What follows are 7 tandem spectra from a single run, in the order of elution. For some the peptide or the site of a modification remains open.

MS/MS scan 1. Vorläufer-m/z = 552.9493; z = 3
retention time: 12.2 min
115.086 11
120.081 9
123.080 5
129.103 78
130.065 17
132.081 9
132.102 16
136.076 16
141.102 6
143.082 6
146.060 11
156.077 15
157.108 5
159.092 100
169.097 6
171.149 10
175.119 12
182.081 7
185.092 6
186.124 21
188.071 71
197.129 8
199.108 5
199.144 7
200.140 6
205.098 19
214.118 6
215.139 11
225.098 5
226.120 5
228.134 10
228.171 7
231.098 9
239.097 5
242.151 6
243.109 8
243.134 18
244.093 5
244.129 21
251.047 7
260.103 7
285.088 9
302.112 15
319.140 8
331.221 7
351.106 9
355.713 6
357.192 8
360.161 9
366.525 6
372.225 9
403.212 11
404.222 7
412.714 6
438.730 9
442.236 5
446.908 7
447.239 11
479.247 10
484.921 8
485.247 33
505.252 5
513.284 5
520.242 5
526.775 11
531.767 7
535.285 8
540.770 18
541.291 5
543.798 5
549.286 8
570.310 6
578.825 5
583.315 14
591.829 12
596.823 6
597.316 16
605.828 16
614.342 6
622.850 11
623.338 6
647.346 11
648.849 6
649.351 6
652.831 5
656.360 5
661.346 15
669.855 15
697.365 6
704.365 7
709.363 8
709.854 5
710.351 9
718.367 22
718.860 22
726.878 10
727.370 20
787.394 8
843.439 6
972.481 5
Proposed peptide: EARGRRDGQALQNW [90%]
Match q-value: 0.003 | Precursor neutral mass: 1655.826 Da
Annotation: [(159.092, "imm W"), (205.098, "y1"), (302.112, "y2-NH3"), (319.140, "y2"), (357.192, "b3"), (412.714, "b7-NH3 2+"), (505.252, "b9-NH3 2+"), (540.770, "b10-NH3 2+"), (549.286, "b10 2+"), (570.310, "b5"), (596.823, "b11-H2O 2+"), (597.316, "b11-NH3 2+"), (605.828, "b11 2+"), (661.346, "b12-NH3 2+"), (669.855, "b12 2+"), (718.367, "b13-NH3 2+"), (726.878, "b13 2+")]

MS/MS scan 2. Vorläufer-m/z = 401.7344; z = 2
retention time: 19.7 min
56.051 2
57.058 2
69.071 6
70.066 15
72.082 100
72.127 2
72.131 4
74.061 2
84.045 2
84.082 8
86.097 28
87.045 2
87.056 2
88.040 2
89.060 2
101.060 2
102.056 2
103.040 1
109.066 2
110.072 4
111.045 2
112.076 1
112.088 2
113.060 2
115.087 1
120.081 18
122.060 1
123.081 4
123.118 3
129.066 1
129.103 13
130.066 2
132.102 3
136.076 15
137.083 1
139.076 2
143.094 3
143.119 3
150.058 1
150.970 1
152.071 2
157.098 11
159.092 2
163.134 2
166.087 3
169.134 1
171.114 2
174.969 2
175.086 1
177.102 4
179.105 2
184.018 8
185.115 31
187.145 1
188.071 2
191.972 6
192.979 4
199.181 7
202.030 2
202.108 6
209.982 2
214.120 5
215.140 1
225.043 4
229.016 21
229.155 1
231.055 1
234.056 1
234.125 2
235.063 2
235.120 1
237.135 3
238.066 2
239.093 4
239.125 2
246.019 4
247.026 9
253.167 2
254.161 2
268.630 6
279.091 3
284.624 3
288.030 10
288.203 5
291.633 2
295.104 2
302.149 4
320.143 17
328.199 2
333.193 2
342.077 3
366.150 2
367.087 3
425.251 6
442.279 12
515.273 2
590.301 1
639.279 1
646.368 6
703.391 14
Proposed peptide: VGGFPRGL [85%]
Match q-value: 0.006 | Precursor neutral mass: 801.454 Da
Annotation: [(70.066, "imm P"), (72.082, "imm V"), (86.097, "imm L/I"), (112.088, "imm R-NH3"), (120.081, "imm F"), (129.103, "a2"), (132.102, "y1"), (157.098, "b2"), (171.114, "y2-H2O"), (214.120, "b3"), (254.161, "int PR"), (302.149, "int GFP"), (328.199, "y3-NH3"), (425.251, "y4-NH3"), (442.279, "y4"), (646.368, "y6"), (703.391, "y7")]

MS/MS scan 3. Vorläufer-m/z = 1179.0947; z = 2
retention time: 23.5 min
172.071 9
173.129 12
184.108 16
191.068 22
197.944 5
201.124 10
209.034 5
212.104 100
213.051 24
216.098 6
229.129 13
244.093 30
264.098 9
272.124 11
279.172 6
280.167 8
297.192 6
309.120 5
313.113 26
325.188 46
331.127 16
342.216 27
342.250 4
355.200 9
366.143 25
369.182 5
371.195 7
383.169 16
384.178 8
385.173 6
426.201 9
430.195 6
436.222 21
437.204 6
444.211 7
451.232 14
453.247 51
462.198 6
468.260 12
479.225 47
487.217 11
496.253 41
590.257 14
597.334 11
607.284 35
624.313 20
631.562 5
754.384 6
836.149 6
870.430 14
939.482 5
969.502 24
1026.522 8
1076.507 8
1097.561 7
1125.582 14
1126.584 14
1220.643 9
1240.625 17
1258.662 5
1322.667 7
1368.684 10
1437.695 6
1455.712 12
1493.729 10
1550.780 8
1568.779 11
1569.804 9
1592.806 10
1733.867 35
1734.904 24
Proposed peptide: GNPNLQPEKNKSADVGVDQSLF [90%]
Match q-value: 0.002 | Precursor neutral mass: 2356.175 Da
Annotation: [(172.071, "b2"), (272.124, "int DVG"), (279.172, "y2"), (313.113, "int DQS-H2O"), (325.188, "int PNL"), (331.127, "int DQS"), (355.200, "int PEK"), (366.143, "b4-NH3"), (371.195, "int DVGV"), (383.169, "b4"), (430.195, "int VDQS"), (444.211, "int DQSL"), (453.247, "int PNLQ"), (468.260, "a5"), (479.225, "b5-NH3"), (496.253, "b5"), (597.334, "int PEKNK"), (607.284, "b6-NH3"), (624.313, "b6"), (754.384, "y14 2+"), (1220.643, "b11"), (1493.729, "b14"), (1592.806, "b15"), (1733.867, "y16")]

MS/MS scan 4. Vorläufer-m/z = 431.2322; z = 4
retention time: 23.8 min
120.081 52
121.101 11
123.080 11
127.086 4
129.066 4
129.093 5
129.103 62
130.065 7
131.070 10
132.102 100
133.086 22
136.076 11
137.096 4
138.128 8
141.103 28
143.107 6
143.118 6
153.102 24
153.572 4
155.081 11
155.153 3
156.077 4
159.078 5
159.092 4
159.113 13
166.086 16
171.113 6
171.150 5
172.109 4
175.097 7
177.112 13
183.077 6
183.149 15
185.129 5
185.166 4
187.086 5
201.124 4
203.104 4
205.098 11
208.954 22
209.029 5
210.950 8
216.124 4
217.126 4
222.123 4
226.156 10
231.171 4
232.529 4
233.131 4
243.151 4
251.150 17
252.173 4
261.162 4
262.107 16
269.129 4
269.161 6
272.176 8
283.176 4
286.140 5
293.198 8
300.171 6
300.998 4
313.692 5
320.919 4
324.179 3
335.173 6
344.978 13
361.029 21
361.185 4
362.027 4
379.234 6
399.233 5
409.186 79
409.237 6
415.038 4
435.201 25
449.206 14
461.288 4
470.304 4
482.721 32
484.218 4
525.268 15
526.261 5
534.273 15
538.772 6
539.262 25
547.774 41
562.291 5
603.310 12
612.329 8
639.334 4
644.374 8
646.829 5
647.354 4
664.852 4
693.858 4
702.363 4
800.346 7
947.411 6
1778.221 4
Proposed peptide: RRMEEDFIKQASVL [90%]
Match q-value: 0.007 | Precursor neutral mass: 1720.900 Da
Annotation: [(120.081, "imm F"), (132.102, "y1"), (231.171, "y2"), (409.186, "b6 2+"), (482.721, "b7 2+"), (539.262, "b8 2+"), (603.310, "b9 2+"), (693.858, "b11-H2O 2+"), (947.411, "b7-NH3")]

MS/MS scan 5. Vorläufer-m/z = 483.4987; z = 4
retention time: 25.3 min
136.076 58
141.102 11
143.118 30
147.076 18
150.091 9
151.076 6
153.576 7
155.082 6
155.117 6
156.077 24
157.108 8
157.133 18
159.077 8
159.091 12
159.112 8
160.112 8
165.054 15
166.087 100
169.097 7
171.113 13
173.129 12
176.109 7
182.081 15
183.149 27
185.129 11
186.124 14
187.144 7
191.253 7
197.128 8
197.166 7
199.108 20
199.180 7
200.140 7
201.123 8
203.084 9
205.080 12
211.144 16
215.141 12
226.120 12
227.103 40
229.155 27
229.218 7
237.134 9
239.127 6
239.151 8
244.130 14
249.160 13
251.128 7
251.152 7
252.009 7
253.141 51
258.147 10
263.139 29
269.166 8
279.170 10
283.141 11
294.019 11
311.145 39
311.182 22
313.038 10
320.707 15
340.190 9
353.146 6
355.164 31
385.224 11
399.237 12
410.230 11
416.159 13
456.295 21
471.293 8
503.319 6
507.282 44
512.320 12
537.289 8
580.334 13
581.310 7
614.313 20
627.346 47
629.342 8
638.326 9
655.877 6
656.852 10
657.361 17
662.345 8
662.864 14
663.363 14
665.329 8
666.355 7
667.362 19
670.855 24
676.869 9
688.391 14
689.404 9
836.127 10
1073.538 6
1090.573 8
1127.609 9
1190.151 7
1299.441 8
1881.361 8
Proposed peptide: REILDGKYDHLPEQAF [90%]
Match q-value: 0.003 | Precursor neutral mass: 1929.966 Da
Annotation: [(136.076, "imm Y"), (166.087, "y1"), (340.190, "int LPE"), (355.164, "int PEQ"), (399.237, "b3"), (416.159, "int YDH"), (512.320, "b4"), (614.313, "b10 2+"), (627.346, "b5"), (662.345, "b11-NH3 2+"), (666.355, "b6-H2O"), (670.855, "b11 2+"), (1073.538, "b9-NH3")]

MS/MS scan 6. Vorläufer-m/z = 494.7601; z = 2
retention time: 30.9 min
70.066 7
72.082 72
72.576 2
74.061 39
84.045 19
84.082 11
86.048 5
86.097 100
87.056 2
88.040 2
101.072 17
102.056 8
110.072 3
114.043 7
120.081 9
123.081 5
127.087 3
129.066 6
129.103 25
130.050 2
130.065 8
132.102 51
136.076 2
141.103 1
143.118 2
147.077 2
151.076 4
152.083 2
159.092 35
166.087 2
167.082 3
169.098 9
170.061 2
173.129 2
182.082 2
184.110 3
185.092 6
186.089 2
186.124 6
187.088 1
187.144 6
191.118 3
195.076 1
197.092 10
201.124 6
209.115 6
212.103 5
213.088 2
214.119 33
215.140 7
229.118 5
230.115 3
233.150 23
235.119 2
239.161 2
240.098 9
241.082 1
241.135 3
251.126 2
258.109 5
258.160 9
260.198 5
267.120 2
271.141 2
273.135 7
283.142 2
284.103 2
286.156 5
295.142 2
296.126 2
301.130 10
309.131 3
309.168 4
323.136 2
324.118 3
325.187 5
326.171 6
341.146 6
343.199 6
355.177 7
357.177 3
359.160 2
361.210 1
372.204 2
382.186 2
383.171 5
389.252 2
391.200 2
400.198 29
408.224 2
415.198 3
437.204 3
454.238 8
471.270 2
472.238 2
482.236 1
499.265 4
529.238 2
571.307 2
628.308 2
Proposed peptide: no reliable match
Precursor neutral mass: 987.506 Da

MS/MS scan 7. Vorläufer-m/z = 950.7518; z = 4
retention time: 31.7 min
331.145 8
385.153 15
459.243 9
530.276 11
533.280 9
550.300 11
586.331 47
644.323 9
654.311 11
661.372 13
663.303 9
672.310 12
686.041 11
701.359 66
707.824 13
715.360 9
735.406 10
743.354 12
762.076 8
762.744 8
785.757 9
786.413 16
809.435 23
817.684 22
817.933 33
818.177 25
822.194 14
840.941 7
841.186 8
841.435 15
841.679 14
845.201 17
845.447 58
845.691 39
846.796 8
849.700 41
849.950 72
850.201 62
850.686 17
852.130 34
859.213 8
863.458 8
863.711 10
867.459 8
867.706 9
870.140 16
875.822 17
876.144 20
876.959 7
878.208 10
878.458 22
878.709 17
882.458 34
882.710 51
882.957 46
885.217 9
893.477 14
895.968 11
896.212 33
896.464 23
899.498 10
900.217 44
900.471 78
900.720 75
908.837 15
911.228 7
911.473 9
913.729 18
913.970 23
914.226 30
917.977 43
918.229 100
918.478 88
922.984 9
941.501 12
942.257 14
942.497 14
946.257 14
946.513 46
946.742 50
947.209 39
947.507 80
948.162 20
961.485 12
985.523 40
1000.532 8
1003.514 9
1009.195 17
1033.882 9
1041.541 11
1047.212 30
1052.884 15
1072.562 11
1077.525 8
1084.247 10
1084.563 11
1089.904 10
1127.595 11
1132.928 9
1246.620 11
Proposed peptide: RVKSDDLERKLETARQESAAAAKAVDDANKQMAAL [90%]
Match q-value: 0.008 | Precursor neutral mass: 3798.978 Da
Annotation: [(533.280, "y5"), (550.300, "b9 2+"), (586.331, "b5"), (661.372, "y6"), (701.359, "b6"), (735.406, "b12 2+"), (762.076, "b20 3+"), (785.757, "b21 3+"), (809.435, "b22 3+"), (852.130, "b23 3+"), (875.822, "b24 3+"), (899.498, "b15 2+"), (908.837, "b25 3+"), (946.257, "precursor-H2O 4+"), (946.513, "precursor-H2O 4+ 13C"), (961.485, "y9"), (985.523, "b27 3+"), (1009.195, "b28 3+"), (1033.882, "y29 3+"), (1047.212, "b29 3+"), (1089.904, "b30 3+"), (1246.620, "y12")]

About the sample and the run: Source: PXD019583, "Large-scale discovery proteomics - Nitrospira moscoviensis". The sample analysed here came from Nitrospira moscoviensis. Recorded for this sample: strain: M-1; genome: NZ_CP011801.1; material: cells; medium: NOB mineral salts medium with nitrite; setting: membrane bioreactor, steady state; extract: membrane protein fraction (DDM solubilised). Protease for the digest: chymotrypsin. MS used: Q Exactive.